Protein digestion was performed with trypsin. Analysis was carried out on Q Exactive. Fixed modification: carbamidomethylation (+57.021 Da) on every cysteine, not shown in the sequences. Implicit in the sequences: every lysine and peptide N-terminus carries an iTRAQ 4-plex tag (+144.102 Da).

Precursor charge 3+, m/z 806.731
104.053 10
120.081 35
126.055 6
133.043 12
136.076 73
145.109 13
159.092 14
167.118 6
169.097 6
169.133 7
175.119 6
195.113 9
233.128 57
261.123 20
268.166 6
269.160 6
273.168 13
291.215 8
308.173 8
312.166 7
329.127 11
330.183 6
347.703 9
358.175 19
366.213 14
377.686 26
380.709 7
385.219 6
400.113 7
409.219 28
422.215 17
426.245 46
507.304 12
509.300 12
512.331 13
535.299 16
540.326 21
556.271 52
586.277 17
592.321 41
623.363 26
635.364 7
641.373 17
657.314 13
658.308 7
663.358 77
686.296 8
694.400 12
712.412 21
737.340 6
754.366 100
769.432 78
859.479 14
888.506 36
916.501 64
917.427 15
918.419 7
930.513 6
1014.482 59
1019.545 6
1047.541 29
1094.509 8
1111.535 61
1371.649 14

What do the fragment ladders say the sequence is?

With a charge of 3+, the precursor at m/z 806.731 amounts to 2417.171 Da as a neutral molecule.

y ladder from the C-terminus, baseline water + proton = 19.018:
y1 175.119: +156.101 = R
y(n) 426.245: +251.126 = residues not identified by this step
y(n) 586.277: +160.032 = C(+57.02)
y(n) 657.314: +71.037 = A
y(n) 754.366: +97.052 = P
y(n) 917.427: +163.061 = Y
y(n) 1014.482: +97.055 = P
y(n) 1111.535: +97.053 = P
y(n) 1371.649: +260.114 = a mass that would fit L/I + M(+15.99), or P + Y
MH+ - last y ion: 1046.53 = residues not identified by this step

b series, N-terminal residue first, counted from a proton (1.007):
b1 273.168: +272.161 = Q with the terminal +144.10
b(n) 540.326: +267.158 = residues not identified by this step
b(n) 641.373: +101.047 = T
b(n) 712.412: +71.039 = A
b(n) 769.432: +57.020 = G
b(n) 916.501: +147.069 = F
b(n) 1047.541: +131.040 = M

Reading, N- to C-terminus: Q[267.158]TAGFM[260.114]PPYPAC[251.126]R (unresolved stretches are given as masses).

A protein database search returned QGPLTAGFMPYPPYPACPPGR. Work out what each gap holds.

GPL accounts for the 267.158 gap (calc. 267.158).
PY accounts for the 260.114 gap (calc. 260.116).
PPG accounts for the 251.126 gap (calc. 251.127).
Peptide mass: 2417.178 Da (calculated).

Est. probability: 99%
Explained peaks:
m/z 175.119: y1
m/z 426.245: y4
m/z 586.277: y5
m/z 657.314: y6
m/z 754.366: y7
m/z 377.686: y7^2+
m/z 917.427: y8
m/z 1014.482: y9
m/z 1111.535: y10
m/z 556.271: y10^2+
m/z 1371.649: y12
m/z 273.168: b1
m/z 540.326: b4
m/z 641.373: b5
m/z 712.412: b6
m/z 769.432: b7
m/z 916.501: b8
m/z 1047.541: b9
m/z 312.166: y3-17
m/z 409.219: y4-17
m/z 737.340: y7-17
m/z 1094.509: y10-17
m/z 623.363: b5-18
m/z 694.400: b6-18
m/z 512.331: a4
m/z 888.506: a8
m/z 1019.545: a9
m/z 167.118: internal PP-28
m/z 169.097: internal PA
m/z 195.113: internal PP
m/z 233.128: internal PY-28
m/z 261.123: internal PY
m/z 268.166: internal GPL
m/z 329.127: internal PAC
m/z 358.175: internal PYP
m/z 686.296: internal PPYPAC
m/z 104.053: immonium M
m/z 120.081: immonium F
m/z 133.043: immonium C(cam)
m/z 136.076: immonium Y
m/z 145.109: cleaved tag